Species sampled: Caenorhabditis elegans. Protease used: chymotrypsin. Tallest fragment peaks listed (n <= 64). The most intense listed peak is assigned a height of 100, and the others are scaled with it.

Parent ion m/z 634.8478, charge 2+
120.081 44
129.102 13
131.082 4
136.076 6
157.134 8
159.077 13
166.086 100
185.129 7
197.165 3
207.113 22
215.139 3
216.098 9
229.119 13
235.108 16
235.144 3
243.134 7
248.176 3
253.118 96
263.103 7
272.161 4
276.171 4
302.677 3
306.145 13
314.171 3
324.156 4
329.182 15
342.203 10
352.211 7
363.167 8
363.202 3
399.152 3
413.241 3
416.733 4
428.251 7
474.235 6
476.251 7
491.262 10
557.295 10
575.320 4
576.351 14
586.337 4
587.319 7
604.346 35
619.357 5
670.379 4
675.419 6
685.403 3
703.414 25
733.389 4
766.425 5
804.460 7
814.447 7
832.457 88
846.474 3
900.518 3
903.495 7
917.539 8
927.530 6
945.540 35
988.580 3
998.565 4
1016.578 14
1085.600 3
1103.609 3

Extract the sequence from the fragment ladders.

Taking the precursor at m/z 634.8478 with its charge of 2+, we get a neutral mass of 1267.681 Da.

The y series goes from the C-terminus, and its starting value is water plus a proton (19.018):
y1 166.086: +147.068 = F
y2 253.118: +87.032 = S
y3 324.156: +71.038 = A
Gap between the last y ion and the whole peptide (MH+): 944.53 = a gap that this step does not resolve

b ladder from the N-terminus, baseline proton = 1.007:
b2 276.171: +275.164 = a gap (could be F + K, in either order)
b3 363.202: +87.031 = S
b4 491.262: +128.060 = Q
b5 604.346: +113.084 = L/I
b6 703.414: +99.068 = V
b7 832.457: +129.043 = E
b8 945.540: +113.083 = L/I
b9 1016.578: +71.038 = A
b10 1103.609: +87.031 = S
Remainder from the last b ion to MH+ minus water: 147.07 = F

Result: [275.164 Da]SQLVELASF, incomplete where a mass is shown. I and L are not distinguished.

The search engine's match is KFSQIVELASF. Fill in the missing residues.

KF weighs 275.163, for the gap of 275.164.
Calculated mass 1267.681 Da; observed 1267.681 Da.

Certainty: 0.99
Assigned peaks:
- 166.086: y1 +F
- 253.118: y2 +S
- 324.156: y3 +A
- 276.171: b2 +KF
- 363.202: b3 +S
- 491.262: b4 +Q
- 604.346: b5 +I
- 302.677: b5++
- 703.414: b6 +V
- 352.211: b6++
- 832.457: b7 +E
- 416.733: b7++
- 945.540: b8 +L
- 1016.578: b9 +A
- 1103.609: b10 +S
- 235.108: y2-H2O
- 306.145: y3-H2O
- 474.235: b4-NH3
- 586.337: b5-H2O
- 587.319: b5-NH3
- 685.403: b6-H2O
- 814.447: b7-H2O
- 927.530: b8-H2O
- 998.565: b9-H2O
- 1085.600: b10-H2O
- 248.176: a2
- 576.351: a5
- 675.419: a6
- 804.460: a7
- 988.580: a9
- 131.082: int AS-CO
- 157.134: int LA-CO
- 159.077: int AS
- 185.129: int LA
- 215.139: int EL-CO
- 216.098: int SQ
- 229.119: int VE
- 243.134: int EL
- 272.161: int LAS
- 314.171: int ELA
- 329.182: int SQI
- 342.203: int IVE
- 363.167: int FSQ
- 413.241: int VELA
- 428.251: int SQIV
- 476.251: int FSQI
- 120.081: immonium F